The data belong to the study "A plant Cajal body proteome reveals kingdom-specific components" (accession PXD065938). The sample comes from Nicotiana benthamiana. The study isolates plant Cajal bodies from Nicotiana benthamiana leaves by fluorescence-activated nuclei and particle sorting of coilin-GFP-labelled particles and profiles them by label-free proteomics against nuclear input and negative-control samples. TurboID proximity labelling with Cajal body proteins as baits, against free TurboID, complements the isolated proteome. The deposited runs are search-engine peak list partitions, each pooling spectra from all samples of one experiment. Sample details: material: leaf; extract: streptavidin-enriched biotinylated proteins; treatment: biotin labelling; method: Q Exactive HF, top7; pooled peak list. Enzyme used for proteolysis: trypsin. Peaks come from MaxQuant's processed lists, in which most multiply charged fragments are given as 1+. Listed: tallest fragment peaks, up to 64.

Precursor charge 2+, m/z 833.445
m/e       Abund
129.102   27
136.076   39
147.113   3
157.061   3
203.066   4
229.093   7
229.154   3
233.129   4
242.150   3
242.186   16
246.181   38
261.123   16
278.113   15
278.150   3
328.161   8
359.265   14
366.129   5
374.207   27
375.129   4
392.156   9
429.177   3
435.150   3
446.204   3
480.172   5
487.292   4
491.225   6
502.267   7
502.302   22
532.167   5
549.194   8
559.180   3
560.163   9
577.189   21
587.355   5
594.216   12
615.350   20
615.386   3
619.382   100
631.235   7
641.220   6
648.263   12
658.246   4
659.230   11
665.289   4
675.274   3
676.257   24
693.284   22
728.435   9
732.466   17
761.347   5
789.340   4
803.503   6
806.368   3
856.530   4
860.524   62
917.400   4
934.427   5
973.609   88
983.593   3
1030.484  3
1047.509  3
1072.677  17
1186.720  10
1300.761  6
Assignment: SDYNNVIGALPYLKV
Assignment confidence: firm, 99%
Molecular formula: C77H120N18O23
Theoretical neutral mass: 1664.8774 Da
Explained intensity: 80%
Bonds covered: 11 of 14
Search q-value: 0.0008
Neutral mass: 1664.875 Da
Specificity: one end was not made by the enzyme
Residues the ladder does not order: S1-D2, P11-Y12, K14-V15
Peak labels:
y2: 246.181
y3: 359.265
y5: 619.382
y6: 732.466
y7: 803.503
y8: 860.524
y9: 973.609
y10: 1072.677
y11: 1186.720
y12: 1300.761
b2: 203.066
b3: 366.129
b4: 480.172
b5: 594.216
b6: 693.284
b7: 806.368
b9: 934.427
b10: 1047.509
y2-NH3: 229.154
b5-NH3: 577.189
b6-H2O: 675.274
b6-NH3: 676.257
b7-NH3: 789.340
b9-NH3: 917.400
b10-NH3: 1030.484
a6: 665.289
internal NN: 229.093
internal PY-CO: 233.129
internal IGA: 242.150
internal LK: 242.186
internal PY: 261.123
internal YN: 278.113
internal NNV: 328.161
internal LPY: 374.207
internal YNN: 392.156
internal LPYL: 487.292
internal YNNV: 491.225
internal PYLK: 502.302
imm. Y: 136.076